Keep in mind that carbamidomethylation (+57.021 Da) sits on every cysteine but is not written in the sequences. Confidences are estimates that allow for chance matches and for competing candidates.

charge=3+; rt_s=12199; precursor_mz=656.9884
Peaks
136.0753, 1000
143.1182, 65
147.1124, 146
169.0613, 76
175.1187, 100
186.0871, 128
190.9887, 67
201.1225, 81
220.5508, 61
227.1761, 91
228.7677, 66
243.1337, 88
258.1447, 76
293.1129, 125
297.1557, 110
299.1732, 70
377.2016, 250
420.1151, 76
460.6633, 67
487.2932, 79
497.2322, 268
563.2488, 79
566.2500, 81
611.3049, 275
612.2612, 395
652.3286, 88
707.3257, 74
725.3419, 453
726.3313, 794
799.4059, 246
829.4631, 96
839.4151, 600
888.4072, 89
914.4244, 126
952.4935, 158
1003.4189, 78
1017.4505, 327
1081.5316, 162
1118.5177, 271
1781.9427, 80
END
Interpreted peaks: 136.0753 imm(Y); 726.3313 y6; 839.4151 y7; 725.3419 b7; 612.2612 b6; 1017.4505 b9; 611.3049 y5; 497.2322 b5; 377.2016 y3; 1081.5316 y9; 952.4935 y8; 147.1124 y1; 293.1129 internal YE; 297.1557 b3; 227.1761 internal IL; 888.4072 b8; 243.1337 internal EI; 258.1447 y2-H2O; 707.3257 b7-H2O
Proposed peptide: PAQAEDLYEILDSFTEK (high, 99%)
Modifications: none | Calculated mass: 1967.9364 Da | Mass error: +3.5 ppm | Matched intensity: 72% | Bond coverage: 11 of 16 | Organism: Homo sapiens | Precursor neutral mass: 1967.943 Da | Order not shown by the fragments: P1-Q3, A4-E5, S13-F14, T15-E16
Another precursor seems to contribute: GQLLAEQLGFDFFEASAK (3+, m/z 657.67): 186.0871 b2; 299.1732 b3; 652.3286 y6; 914.4244 y8; 1118.5177 y10

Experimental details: Species: Homo sapiens. Recorded for this sample: material: cultured cells; medium: RPMI 1640 with 10% fetal calf serum. Proteolysis was carried out with trypsin. These are HCD spectra.